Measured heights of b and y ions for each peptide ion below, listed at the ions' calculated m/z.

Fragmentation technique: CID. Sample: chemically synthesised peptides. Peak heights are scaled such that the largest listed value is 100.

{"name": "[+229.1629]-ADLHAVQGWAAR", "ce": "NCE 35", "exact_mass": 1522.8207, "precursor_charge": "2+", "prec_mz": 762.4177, "peak_list": [[301.207, 11, "b1"], [317.193, 3, "y3"], [344.680, 5, "y6^2"], [416.234, 100, "b2"], [418.745, 4, "b6^2"], [482.774, 8, "b7^2"], [498.262, 3, "y9^2"], [503.272, 4, "y4"], [511.285, 17, "b8^2"], [529.318, 30, "b3"], [560.294, 15, "y5"], [604.325, 7, "b9^2"], [612.318, 2, "y11^2"], [639.843, 26, "b10^2"], [666.377, 34, "b4"], [675.362, 8, "b11^2"], [688.353, 19, "y6"], [737.414, 33, "b5"], [787.421, 26, "y7"], [836.483, 21, "b6"], [858.458, 48, "y8"], [964.541, 14, "b7"], [995.517, 53, "y9"], [1021.563, 5, "b8"], [1108.601, 78, "y10"], [1207.642, 5, "b9"], [1223.628, 16, "y11"], [1278.679, 5, "b10"], [1349.716, 10, "b11"]]}

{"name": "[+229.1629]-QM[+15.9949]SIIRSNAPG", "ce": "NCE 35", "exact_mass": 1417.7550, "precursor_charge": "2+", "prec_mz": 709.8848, "peak_list": [[244.129, 2, "y3"], [357.698, 2, "y7^2"], [358.172, 37, "y4"], [414.240, 1, "y8^2"], [487.786, 17, "b6^2"], [505.264, 7, "b2"], [531.302, 5, "b7^2"], [588.324, 57, "b8^2"], [592.296, 100, "b3"], [601.305, 23, "y6"], [623.842, 79, "b9^2"], [672.369, 12, "b10^2"], [714.389, 10, "y7"], [818.464, 19, "b5"], [827.473, 13, "y8"], [914.505, 24, "y9"], [974.565, 2, "b6"], [1061.541, 18, "y10"], [1175.640, 4, "b8"], [1246.677, 14, "b9"]]}

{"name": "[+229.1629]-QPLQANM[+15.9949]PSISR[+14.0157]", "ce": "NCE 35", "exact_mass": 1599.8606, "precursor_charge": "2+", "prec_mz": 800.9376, "peak_list": [[358.229, 89, "b1"], [389.251, 3, "y3"], [455.282, 3, "b2"], [517.258, 2, "y9^2"], [568.366, 15, "b3"], [573.336, 21, "y5"], [622.327, 15, "y11^2"], [696.424, 33, "b4"], [720.371, 1, "y6"], [767.461, 18, "b5"], [834.414, 11, "y7"], [881.504, 11, "b6"], [905.451, 17, "y8"], [1028.540, 17, "b7"], [1033.510, 6, "y9"], [1146.594, 3, "y10"], [1212.624, 2, "b9"], [1243.646, 100, "y11"], [1412.740, 6, "b11"]]}

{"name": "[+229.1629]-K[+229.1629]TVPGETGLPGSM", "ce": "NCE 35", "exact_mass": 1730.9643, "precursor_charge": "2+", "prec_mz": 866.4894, "peak_list": [[391.165, 30, "y4"], [504.249, 2, "y5"], [535.834, 5, "b6^2"], [586.358, 7, "b7^2"], [587.428, 4, "b1"], [614.869, 50, "b8^2"], [662.318, 3, "y7"], [671.411, 100, "b9^2"], [688.476, 5, "b2"], [719.937, 5, "b10^2"], [748.448, 10, "b11^2"], [787.544, 30, "b3"], [791.964, 24, "b12^2"], [848.382, 8, "y9"], [941.618, 1, "b5"], [945.435, 18, "y10"], [1044.503, 1, "y11"], [1070.661, 9, "b6"], [1171.709, 5, "b7"], [1228.730, 6, "b8"], [1341.814, 81, "b9"]]}

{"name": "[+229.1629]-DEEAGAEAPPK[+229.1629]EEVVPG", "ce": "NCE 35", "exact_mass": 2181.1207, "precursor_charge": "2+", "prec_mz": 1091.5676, "peak_list": [[345.197, 5, "b1"], [474.240, 3, "b2"], [603.282, 4, "b3"], [674.319, 3, "b4"], [690.882, 1, "y11^2"], [731.341, 4, "b5"], [754.912, 1, "y13^2"], [777.414, 4, "b11^2"], [790.430, 2, "y14^2"], [802.378, 7, "b6"], [841.935, 7, "b12^2"], [854.951, 1, "y15^2"], [906.457, 27, "b13^2"], [919.473, 8, "y16^2"], [931.421, 18, "b7"], [955.991, 45, "b14^2"], [986.572, 3, "y7"], [1002.458, 25, "b8"], [1005.525, 100, "b15^2"], [1054.052, 17, "b16^2"], [1180.677, 16, "y9"], [1251.715, 7, "y10"], [1380.757, 1, "y11"], [1508.816, 2, "y13"], [1579.853, 2, "y14"], [1837.938, 2, "y16"]]}

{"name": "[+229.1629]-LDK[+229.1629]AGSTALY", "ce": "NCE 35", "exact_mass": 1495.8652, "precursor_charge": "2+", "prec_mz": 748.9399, "peak_list": [[343.254, 2, "b1"], [458.281, 16, "b2"], [472.302, 3, "b5^2"], [515.818, 7, "b6^2"], [566.342, 14, "b7^2"], [577.816, 1, "y9^2"], [601.861, 53, "b8^2"], [658.403, 100, "b9^2"], [815.539, 1, "b3"], [886.576, 2, "b4"], [1030.630, 1, "b6"], [1039.599, 13, "y8"], [1154.625, 3, "y9"], [1202.714, 1, "b8"]]}

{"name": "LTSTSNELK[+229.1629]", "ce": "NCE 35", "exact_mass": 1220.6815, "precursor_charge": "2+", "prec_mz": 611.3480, "peak_list": [[215.139, 3, "b2"], [302.171, 2, "b3"], [366.726, 2, "y4^2"], [376.276, 100, "y1"], [403.219, 3, "b4"], [410.242, 7, "y5^2"], [460.766, 14, "y6^2"], [489.360, 76, "y2"], [490.251, 15, "b5"], [504.282, 29, "y7^2"], [554.806, 9, "y8^2"], [604.294, 5, "b6"], [618.402, 14, "y3"], [732.445, 28, "y4"], [733.336, 20, "b7"], [819.477, 20, "y5"], [846.420, 14, "b8"], [920.525, 14, "y6"], [1007.557, 9, "y7"]]}

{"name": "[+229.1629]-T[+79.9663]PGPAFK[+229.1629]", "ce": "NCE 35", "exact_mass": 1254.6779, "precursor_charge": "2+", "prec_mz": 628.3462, "peak_list": [[376.276, 3, "y1"], [411.184, 45, "b1"], [423.258, 1, "y6^2"], [523.344, 4, "y2"], [565.258, 7, "b3"], [691.434, 9, "y4"], [733.348, 1, "b5"], [748.456, 2, "y5"], [845.508, 100, "y6"], [880.417, 2, "b6"]]}

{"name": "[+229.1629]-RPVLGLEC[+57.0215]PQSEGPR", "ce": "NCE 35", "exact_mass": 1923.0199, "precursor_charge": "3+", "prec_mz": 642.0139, "peak_list": [[272.172, 3, "y2"], [291.700, 2, "b3^2"], [329.193, 36, "y3"], [348.242, 4, "b4^2"], [376.753, 15, "b5^2"], [386.271, 21, "b1"], [433.295, 23, "b6^2"], [458.236, 7, "y4"], [465.709, 7, "y8^2"], [483.324, 14, "b2"], [497.816, 58, "b7^2"], [545.268, 20, "y5"], [577.831, 68, "b8^2"], [582.393, 4, "b3"], [586.772, 2, "y10^2"], [615.283, 6, "y11^2"], [626.358, 14, "b9^2"], [671.825, 1, "y12^2"], [673.326, 10, "y6"], [690.387, 28, "b10^2"], [695.477, 4, "b4"], [721.359, 1, "y13^2"], [733.903, 20, "b11^2"], [752.498, 12, "b5"], [769.885, 3, "y14^2"], [770.379, 100, "y7"], [798.424, 78, "b12^2"], [826.935, 23, "b13^2"], [865.582, 10, "b6"], [875.461, 10, "b14^2"], [930.410, 39, "y8"], [994.625, 16, "b7"], [1059.452, 9, "y9"], [1154.655, 5, "b8"], [1172.536, 1, "y10"], [1229.558, 3, "y11"]]}

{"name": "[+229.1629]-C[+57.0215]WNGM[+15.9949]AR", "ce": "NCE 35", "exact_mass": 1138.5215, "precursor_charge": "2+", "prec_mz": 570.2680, "peak_list": [[175.119, 58, "y1"], [225.610, 6, "y4^2"], [246.156, 33, "y2"], [282.632, 12, "y5^2"], [375.671, 30, "y6^2"], [390.201, 100, "b1"], [393.191, 55, "y3"], [450.213, 39, "y4"], [564.256, 73, "y5"], [576.280, 24, "b2"], [690.323, 55, "b3"], [747.345, 58, "b4"], [750.335, 85, "y6"], [894.380, 48, "b5"], [965.417, 79, "b6"]]}

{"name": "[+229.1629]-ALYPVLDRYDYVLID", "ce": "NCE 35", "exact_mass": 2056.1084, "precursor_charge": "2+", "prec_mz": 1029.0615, "peak_list": [[301.207, 2, "b1"], [360.213, 2, "y3"], [414.291, 9, "b2"], [459.281, 2, "y4"], [528.772, 2, "y8^2"], [577.355, 12, "b3"], [579.348, 2, "b8^2"], [586.285, 5, "y9^2"], [622.345, 2, "y5"], [642.827, 12, "y10^2"], [674.407, 6, "b4"], [692.361, 6, "y11^2"], [718.393, 34, "b10^2"], [737.372, 5, "y6"], [740.888, 6, "y12^2"], [773.476, 5, "b5"], [799.924, 11, "b11^2"], [822.419, 6, "y13^2"], [849.459, 48, "b12^2"], [878.961, 8, "y14^2"], [886.560, 14, "b6"], [900.435, 6, "y7"], [906.001, 92, "b13^2"], [962.543, 100, "b14^2"], [1001.587, 73, "b7"], [1056.536, 11, "y8"], [1157.688, 5, "b8"], [1171.563, 5, "y9"], [1383.715, 2, "y11"], [1435.778, 5, "b10"], [1480.768, 17, "y12"], [1643.832, 5, "y13"], [1756.916, 2, "y14"], [1810.994, 2, "b13"]]}

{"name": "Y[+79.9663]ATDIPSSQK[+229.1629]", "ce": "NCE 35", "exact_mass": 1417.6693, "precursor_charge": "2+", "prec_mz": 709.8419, "peak_list": [[315.074, 2, "b2"], [376.276, 7, "y1"], [388.229, 3, "y5^2"], [416.122, 3, "b3"], [444.771, 2, "y6^2"], [504.334, 3, "y2"], [531.149, 11, "b4"], [552.809, 4, "y8^2"], [588.327, 1, "y9^2"], [591.366, 2, "y3"], [644.233, 53, "b5"], [678.398, 17, "y4"], [775.451, 100, "y5"], [888.535, 3, "y6"], [915.350, 2, "b8"], [1003.562, 2, "y7"], [1043.408, 3, "b9"]]}

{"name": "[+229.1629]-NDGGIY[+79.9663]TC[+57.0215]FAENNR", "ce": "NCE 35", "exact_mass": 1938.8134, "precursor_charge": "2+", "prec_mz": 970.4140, "peak_list": [[289.162, 3, "y2"], [344.213, 11, "b1"], [403.205, 11, "y3"], [455.695, 2, "y7^2"], [459.240, 100, "b2"], [506.219, 2, "y8^2"], [516.262, 12, "b3"], [532.247, 14, "y4"], [573.283, 20, "b4"], [603.284, 21, "y5"], [627.734, 1, "y9^2"], [684.276, 2, "y10^2"], [686.367, 17, "b5"], [741.298, 7, "y12^2"], [750.353, 27, "y6"], [798.811, 2, "y13^2"], [910.384, 28, "y7"], [929.397, 73, "b6"], [1011.431, 12, "y8"], [1030.444, 8, "b7"], [1190.475, 7, "b8"], [1254.461, 13, "y9"], [1337.543, 16, "b9"], [1367.545, 8, "y10"], [1408.581, 14, "b10"], [1424.566, 10, "y11"], [1481.588, 86, "y12"], [1537.623, 17, "b11"], [1596.615, 10, "y13"], [1651.666, 4, "b12"], [1765.709, 9, "b13"]]}

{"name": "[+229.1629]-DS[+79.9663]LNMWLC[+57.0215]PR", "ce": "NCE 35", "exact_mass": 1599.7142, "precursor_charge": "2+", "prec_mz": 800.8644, "peak_list": [[272.172, 15, "y2"], [345.197, 64, "b1"], [366.187, 1, "y5^2"], [431.707, 7, "y6^2"], [432.202, 45, "y3"], [488.728, 6, "y7^2"], [512.195, 21, "b2"], [545.286, 41, "y4"], [625.280, 8, "b3"], [628.769, 19, "y9^2"], [731.366, 81, "y5"], [739.323, 42, "b4"], [862.406, 39, "y6"], [870.363, 29, "b5"], [976.449, 38, "y7"], [1056.442, 19, "b6"], [1089.533, 100, "y8"], [1169.526, 41, "b7"], [1256.532, 37, "y9"], [1329.557, 15, "b8"], [1426.610, 9, "b9"]]}